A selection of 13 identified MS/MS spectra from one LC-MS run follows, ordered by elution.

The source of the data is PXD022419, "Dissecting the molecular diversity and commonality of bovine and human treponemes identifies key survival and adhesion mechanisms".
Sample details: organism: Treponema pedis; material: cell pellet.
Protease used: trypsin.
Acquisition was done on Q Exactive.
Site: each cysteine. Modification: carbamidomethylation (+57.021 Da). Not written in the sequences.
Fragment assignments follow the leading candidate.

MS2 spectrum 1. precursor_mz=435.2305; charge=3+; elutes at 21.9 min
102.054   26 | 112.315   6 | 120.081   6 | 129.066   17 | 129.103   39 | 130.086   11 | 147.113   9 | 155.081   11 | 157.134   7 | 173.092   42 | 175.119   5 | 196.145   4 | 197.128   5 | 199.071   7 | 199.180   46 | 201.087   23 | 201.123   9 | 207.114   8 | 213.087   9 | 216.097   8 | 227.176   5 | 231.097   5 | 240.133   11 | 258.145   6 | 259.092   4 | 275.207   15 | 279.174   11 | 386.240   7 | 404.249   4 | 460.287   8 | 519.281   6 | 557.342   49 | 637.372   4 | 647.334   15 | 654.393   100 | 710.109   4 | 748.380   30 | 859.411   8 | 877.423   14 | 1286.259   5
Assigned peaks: y1+ (147.113) | y2+ (275.207) | y3+ (404.249) | y4+ (519.281) | y6+ (647.334) | y7+ (748.380) | y8+ (877.423) | b2+ (227.176) | y1-H2O+ (129.103) | y1-NH3+ (130.086) | y3-H2O+ (386.240) | y8-H2O+ (859.411) | a2+ (199.180) | imm E (102.054)
Match: LIAEETGADEKK (0.99)
Modifications: none; Molecular formula: C55H94N14O22; Precursor error: +2.3 ppm; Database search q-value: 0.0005

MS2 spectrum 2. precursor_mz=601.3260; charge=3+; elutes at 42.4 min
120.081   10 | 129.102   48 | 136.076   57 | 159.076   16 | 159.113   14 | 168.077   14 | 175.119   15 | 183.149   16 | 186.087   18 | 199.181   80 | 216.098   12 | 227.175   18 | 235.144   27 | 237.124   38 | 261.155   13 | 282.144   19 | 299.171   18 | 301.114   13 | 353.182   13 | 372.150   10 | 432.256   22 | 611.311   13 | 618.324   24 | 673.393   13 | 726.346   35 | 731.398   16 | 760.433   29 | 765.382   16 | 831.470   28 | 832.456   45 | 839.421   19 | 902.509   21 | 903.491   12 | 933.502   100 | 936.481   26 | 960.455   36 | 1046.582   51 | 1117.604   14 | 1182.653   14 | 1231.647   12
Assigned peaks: y3+ (432.256) | y5+ (618.324) | y6+ (731.398) | y7+ (832.456) | y8+ (933.502) | y9+ (1046.582) | y10+ (1117.604) | y11+ (1231.647) | b2+ (227.175) | y1-H2O+ (129.102) | a2+ (199.181) | int SAG (216.098) | int NAI (299.171) | int GEN (301.114) | int AGEN (372.150)
Match: IISAGENAITTLADREK (0.99)
Modifications: none; Molecular formula: C76H132N22O28; Precursor error: -1.1 ppm; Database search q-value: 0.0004

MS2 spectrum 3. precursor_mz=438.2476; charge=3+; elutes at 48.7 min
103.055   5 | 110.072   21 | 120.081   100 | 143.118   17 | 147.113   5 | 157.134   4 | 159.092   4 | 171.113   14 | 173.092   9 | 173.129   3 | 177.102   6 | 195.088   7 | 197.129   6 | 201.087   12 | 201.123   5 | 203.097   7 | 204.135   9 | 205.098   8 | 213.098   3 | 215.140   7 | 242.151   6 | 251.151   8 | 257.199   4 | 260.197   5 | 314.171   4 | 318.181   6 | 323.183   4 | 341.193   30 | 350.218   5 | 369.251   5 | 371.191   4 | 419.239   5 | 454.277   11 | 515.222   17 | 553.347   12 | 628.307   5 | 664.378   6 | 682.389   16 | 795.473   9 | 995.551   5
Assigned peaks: y1+ (147.113) | y2+ (204.135) | y3+ (341.193) | y4+ (454.277) | y5+ (553.347) | y6+ (682.389) | y7+ (795.473) | y9+ (995.551) | b2+ (205.098) | b3+ (318.181) | y3-H2O+ (323.183) | y6-H2O+ (664.378) | a2+ (177.102) | int GL-CO (143.118) | int GL (171.113) | int AE-CO (173.092) | int HG (195.088) | int AE (201.087) | int GLA (242.151) | int LH (251.151) | int LAE (314.171) | int VLH (350.218) | int GLAE (371.191) | imm H (110.072) | imm F (120.081)
Match: FGLAEIEVLHGK (0.99)
Modifications: none; Molecular formula: C61H97N15O17; Precursor error: +1.7 ppm; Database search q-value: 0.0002

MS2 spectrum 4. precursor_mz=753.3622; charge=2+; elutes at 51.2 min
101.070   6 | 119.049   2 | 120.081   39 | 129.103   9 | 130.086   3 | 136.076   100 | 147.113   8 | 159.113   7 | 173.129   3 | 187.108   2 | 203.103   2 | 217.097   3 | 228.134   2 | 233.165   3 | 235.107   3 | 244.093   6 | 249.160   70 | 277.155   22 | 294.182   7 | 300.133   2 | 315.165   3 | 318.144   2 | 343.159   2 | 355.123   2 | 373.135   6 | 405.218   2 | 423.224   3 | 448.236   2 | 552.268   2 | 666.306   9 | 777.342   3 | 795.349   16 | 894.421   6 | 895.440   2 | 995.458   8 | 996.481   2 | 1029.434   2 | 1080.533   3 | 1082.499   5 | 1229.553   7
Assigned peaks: y1+ (147.113) | y2+ (294.182) | y3+ (423.224) | y4+ (552.268) | y5+ (666.306) | y6+ (795.349) | y7+ (894.421) | y8+ (995.458) | y9+ (1082.499) | y10+ (1229.553) | b2+ (277.155) | y1-H2O+ (129.103) | y1-NH3+ (130.086) | y3-H2O+ (405.218) | y6-H2O+ (777.342) | a2+ (249.160) | int FS-H2O (217.097) | int FS (235.107) | int EN (244.093) | int VEN (343.159) | int ENE-H2O (355.123) | int ENE (373.135) | imm F (120.081) | imm Y (136.076)
Match: YLFSTVENEEFK (0.99)
Modifications: none; Molecular formula: C70H100N14O23; Precursor error: +0.8 ppm; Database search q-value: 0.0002

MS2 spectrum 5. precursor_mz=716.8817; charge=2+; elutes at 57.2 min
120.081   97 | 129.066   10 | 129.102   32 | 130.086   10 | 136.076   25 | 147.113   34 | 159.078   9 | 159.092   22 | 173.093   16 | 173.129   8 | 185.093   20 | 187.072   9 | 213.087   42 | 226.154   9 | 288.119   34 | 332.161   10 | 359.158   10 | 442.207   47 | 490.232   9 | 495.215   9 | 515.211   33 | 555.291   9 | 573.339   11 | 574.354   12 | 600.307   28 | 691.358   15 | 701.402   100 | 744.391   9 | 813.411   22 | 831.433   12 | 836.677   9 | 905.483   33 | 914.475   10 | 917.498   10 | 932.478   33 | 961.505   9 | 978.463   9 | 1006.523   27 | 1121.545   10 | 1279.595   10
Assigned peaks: y1+ (147.113) | y9+ (961.505) | b2+ (173.093) | b3+ (288.119) | b4+ (359.158) | y1-H2O+ (129.102) | y1-NH3+ (130.086)
Match: TADALGLSLDELSK (0.90)
Modifications: none; Molecular formula: C61H105N15O24; Precursor error: +2.2 ppm; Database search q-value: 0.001
Likely also present: KPFSLGGGSTPDTGFPSWAIK, charge 3, m/z 717.37; its peaks: b2+ (226.154) | b5+ (573.339) | y6+ (701.402) | b9+ (831.433) | y8+ (905.483) | b10+ (932.478)

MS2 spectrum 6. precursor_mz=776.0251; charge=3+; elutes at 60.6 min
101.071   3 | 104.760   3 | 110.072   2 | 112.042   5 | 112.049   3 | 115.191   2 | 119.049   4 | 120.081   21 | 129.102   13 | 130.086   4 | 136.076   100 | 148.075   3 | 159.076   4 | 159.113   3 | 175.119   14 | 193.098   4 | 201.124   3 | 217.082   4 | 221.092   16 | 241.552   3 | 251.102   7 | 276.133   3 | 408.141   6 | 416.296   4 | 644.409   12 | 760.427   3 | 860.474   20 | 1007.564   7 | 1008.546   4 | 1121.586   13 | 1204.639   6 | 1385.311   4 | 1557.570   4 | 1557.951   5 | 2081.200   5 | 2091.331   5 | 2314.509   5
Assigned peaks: y1+ (175.119) | y3+ (416.296) | y5+ (644.409) | y7+ (860.474) | y8+ (1007.564) | y9+ (1121.586) | b2+ (221.092) | a2+ (193.098) | int GT (159.076) | int TD (217.082) | int DYE (408.141) | imm F (120.081) | imm Y (136.076)
Match: YGTTDYEDLM[Oxidation]NFTDEVLKR (0.90)
Modifications: oxidation on M10; Molecular formula: C101H152N24O37S; Precursor error: +2.7 ppm; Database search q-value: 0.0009

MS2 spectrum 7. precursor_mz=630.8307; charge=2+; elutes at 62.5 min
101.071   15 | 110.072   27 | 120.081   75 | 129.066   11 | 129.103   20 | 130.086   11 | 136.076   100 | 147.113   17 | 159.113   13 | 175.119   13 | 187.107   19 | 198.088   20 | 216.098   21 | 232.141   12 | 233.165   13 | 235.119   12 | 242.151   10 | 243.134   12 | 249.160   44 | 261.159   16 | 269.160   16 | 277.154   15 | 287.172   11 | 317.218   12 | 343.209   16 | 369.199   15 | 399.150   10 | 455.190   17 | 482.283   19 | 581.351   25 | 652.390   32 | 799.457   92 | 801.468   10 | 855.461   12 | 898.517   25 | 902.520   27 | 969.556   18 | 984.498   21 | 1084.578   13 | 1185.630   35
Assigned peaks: y1+ (147.113) | y7+ (855.461) | y8+ (984.498) | b2+ (277.154) | y1-H2O+ (129.103) | y1-NH3+ (130.086) | a2+ (249.160) | imm F (120.081) | imm Y (136.076)
Match: YLEFLEFTAK (0.90)
Modifications: none; Molecular formula: C62H89N11O17; Precursor error: +2.4 ppm; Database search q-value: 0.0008
Likely also present: AGSVFLQTDAVFAVLHGR, charge 3, m/z 630.01; its peaks: b2+ (129.066) | y1+ (175.119) | b3+ (216.098) | y2+ (232.141) | y3+ (369.199) | y4+ (482.283) | y5+ (581.351) | y6+ (652.390) | y7+ (799.457) | y11+ (1185.630)

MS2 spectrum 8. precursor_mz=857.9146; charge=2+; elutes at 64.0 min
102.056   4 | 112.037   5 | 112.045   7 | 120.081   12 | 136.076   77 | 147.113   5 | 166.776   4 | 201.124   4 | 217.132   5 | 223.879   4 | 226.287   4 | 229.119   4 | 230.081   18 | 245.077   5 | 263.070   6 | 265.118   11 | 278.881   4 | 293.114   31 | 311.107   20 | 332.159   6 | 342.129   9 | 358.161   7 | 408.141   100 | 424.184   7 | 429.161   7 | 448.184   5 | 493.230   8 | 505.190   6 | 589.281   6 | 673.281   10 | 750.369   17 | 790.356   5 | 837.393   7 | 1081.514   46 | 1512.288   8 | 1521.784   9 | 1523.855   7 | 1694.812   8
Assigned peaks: y1+ (147.113) | y6+ (750.369) | y7+ (837.393) | y9+ (1081.514) | b2+ (293.114) | b3+ (408.141) | y10-NH3++ (589.281) | a2+ (265.118) | int DL-CO (201.124) | int DL (229.119) | int ED (245.077) | int PFS (332.159) | int PED (342.129) | int EDL (358.161) | int SPED (429.161) | int PEDY (505.190) | int PFSPED (673.281) | imm E (102.056) | imm F (120.081) | imm Y (136.076)
Match: YEDLIPFSPEDYVK (0.90)
Modifications: none; Molecular formula: C81H115N15O26; Precursor error: +0.5 ppm; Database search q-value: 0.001

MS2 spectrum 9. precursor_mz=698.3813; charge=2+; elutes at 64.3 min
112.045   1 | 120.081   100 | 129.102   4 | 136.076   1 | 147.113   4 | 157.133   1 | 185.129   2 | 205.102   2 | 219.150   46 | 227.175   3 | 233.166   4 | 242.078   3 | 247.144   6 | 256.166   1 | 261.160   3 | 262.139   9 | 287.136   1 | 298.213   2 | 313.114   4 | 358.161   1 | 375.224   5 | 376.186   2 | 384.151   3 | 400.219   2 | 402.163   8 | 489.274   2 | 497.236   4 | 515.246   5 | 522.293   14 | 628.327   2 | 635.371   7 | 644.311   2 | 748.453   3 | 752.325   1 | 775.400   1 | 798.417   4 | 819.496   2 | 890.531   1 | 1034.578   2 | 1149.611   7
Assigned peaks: y1+ (147.113) | y2+ (262.139) | y3+ (375.224) | y4+ (522.293) | y5+ (635.371) | y6+ (748.453) | y7+ (819.496) | y8+ (890.531) | y10+ (1034.578) | y11+ (1149.611) | b2+ (247.144) | y1-H2O+ (129.102) | a2+ (219.150) | int AL-CO (157.133) | int AL (185.129) | int LL (227.175) | int LF-CO (233.166) | int AAL (256.166) | int LF (261.160) | int GSAA (287.136) | int ALL (298.213) | int FLD (376.186) | imm F (120.081)
Match: FVDGSAALLFLDK (0.99)
Modifications: none; Molecular formula: C66H102N14O19; Precursor error: +2.5 ppm; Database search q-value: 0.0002

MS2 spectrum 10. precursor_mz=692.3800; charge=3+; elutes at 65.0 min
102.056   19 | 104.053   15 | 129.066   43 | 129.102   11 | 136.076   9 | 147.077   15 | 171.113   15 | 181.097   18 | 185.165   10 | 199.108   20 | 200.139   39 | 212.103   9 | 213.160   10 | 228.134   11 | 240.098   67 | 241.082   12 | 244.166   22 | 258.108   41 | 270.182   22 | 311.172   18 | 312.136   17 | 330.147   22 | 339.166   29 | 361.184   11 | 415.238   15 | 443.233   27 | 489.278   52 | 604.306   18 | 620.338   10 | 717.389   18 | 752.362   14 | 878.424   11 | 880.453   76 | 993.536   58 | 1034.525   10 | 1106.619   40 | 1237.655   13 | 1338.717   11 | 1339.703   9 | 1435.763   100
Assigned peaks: y4+ (489.278) | y5+ (604.306) | y6+ (717.389) | y7+ (880.453) | y8+ (993.536) | y9+ (1106.619) | y10+ (1237.655) | y11+ (1338.717) | y12+ (1435.763) | b2+ (258.108) | y1-H2O+ (129.102) | b2-H2O+ (240.098) | b2-NH3+ (241.082) | b3-H2O+ (339.166) | a1+ (102.056) | int LG (171.113) | int PT-H2O (181.097) | int VL-CO (185.165) | int PT (199.108) | int QV-CO (200.139) | int VL (213.160) | int QV (228.134) | int VLG (270.182) | int PTM-H2O (312.136) | int PTM (330.147) | int LPTM (443.233) | imm M (104.053) | imm Y (136.076)
Match: EQVLGLPTMLIYIDGERK (0.99)
Modifications: none; Molecular formula: C93H155N23O28S; Precursor error: +2.4 ppm; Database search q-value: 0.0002

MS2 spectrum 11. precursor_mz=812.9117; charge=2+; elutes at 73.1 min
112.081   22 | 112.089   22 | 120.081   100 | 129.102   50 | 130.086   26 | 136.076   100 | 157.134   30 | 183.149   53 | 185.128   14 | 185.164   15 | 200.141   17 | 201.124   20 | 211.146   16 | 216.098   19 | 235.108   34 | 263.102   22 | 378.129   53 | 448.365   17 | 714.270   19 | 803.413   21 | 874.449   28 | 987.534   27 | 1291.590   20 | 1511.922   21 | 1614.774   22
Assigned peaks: y8+ (803.413) | y9+ (874.449) | y10+ (987.534) | b2+ (263.102) | b3+ (378.129) | a2+ (235.108) | imm F (120.081)
Match: DFDIFIAGPAFQAGR (0.90)
Modifications: none; Molecular formula: C76H109N19O21; Precursor error: +2.6 ppm; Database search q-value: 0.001

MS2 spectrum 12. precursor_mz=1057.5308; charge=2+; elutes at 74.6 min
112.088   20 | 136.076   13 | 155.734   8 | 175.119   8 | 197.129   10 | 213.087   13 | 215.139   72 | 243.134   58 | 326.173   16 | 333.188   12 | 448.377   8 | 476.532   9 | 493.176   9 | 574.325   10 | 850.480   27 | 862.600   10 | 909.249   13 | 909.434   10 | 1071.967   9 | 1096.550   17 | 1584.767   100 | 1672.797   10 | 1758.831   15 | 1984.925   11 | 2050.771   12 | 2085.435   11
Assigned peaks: y1+ (175.119) | y3+ (333.188) | y5+ (574.325) | y7+ (850.480) | y9+ (1096.550) | y13+ (1584.767) | y15+ (1758.831) | b2+ (243.134) | a2+ (215.139) | int PD (213.087) | int PDL (326.173) | imm R-NH3 (112.088) | imm Y (136.076)
Match: ELISSPDLYMDYILQASR (0.90)
Modifications: none; Molecular formula: C94H148N22O31S; Precursor error: +3.3 ppm; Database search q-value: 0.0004

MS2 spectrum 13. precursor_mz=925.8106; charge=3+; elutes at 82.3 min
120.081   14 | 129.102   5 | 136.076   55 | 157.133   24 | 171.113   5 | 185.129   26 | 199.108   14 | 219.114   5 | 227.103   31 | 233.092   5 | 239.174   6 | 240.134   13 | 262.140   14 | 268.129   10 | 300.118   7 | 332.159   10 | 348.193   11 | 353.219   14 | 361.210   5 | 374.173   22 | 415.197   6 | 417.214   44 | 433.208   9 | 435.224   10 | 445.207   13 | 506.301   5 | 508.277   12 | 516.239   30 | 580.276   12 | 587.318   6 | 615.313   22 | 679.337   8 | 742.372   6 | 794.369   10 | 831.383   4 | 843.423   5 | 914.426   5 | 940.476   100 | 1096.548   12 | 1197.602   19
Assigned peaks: y2+ (262.140) | y3+ (361.210) | y4+ (508.277) | y6+ (742.372) | y7+ (843.423) | y8+ (940.476) | y10+ (1096.548) | y11+ (1197.602) | b2+ (185.129) | b3+ (348.193) | b4+ (435.224) | y1-H2O+ (129.102) | b4-H2O+ (417.214) | a2+ (157.133) | int AV (171.113) | int PT (199.108) | int FA (219.114) | int PE (227.103) | int PEF (374.173) | int PTSF (433.208) | int PEFA (445.207) | int PTSFF (580.276) | int PEFAAV (615.313) | imm F (120.081) | imm Y (136.076)
Match: ALYSVPEFAAVTDTLTGVPTSFFVDK (0.90)
Modifications: none; Molecular formula: C130H195N27O40; Precursor error: +1.6 ppm; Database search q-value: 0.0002